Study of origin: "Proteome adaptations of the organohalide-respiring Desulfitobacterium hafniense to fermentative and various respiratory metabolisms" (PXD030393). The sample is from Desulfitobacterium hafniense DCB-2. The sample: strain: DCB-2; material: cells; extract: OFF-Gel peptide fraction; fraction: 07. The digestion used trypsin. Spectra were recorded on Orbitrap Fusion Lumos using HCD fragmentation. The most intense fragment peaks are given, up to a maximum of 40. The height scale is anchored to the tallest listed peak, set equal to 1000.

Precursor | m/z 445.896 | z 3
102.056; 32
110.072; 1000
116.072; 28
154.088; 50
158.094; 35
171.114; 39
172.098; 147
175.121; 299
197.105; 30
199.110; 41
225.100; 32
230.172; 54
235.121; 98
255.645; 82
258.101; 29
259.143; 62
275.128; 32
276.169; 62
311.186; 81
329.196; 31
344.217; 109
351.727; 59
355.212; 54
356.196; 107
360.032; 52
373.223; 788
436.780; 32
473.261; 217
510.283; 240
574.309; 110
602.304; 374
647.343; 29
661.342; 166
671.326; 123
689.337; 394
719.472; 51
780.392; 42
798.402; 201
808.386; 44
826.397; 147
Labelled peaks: 110.072 -> Imm-H, 373.223 -> y3, 689.337 -> b4, 602.304 -> b3, 175.121 -> y1, 510.283 -> y4, 473.261 -> b2, 798.402 -> a5, 661.342 -> a4, 826.397 -> b5, 671.326 -> b4-18, 574.309 -> a3, 344.217 -> b1, 356.196 -> y3-17, 235.121 -> int(HP), 255.645 -> y4^2, 259.143 -> y2-17, 276.169 -> y2, 230.172 -> tag ion, 355.212 -> y3-18, 808.386 -> b5-18, 199.110 -> int(PT), 171.114 -> int(PT-28), 158.094 -> y1-17, 102.056 -> Imm-E, 225.100 -> int(SH), 275.128 -> int(HH), 197.105 -> int(SH-28), 647.343 -> y5
Matches:
1. [+229.1629]-NEESHHPTR: 0.99
Molecular formula: C52[13C]4H87N18[15N]O19; Monoisotopic mass: 1334.6530 Da; Backbone bonds with an ion: 8 of 8; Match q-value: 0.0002; Protein: Polar amino acid ABC transporter, inner membrane subunit (Dhaf_3795, B8FRQ1); Location: 10-18; Organism: Desulfitobacterium hafniense; Residues the ladder does not order: none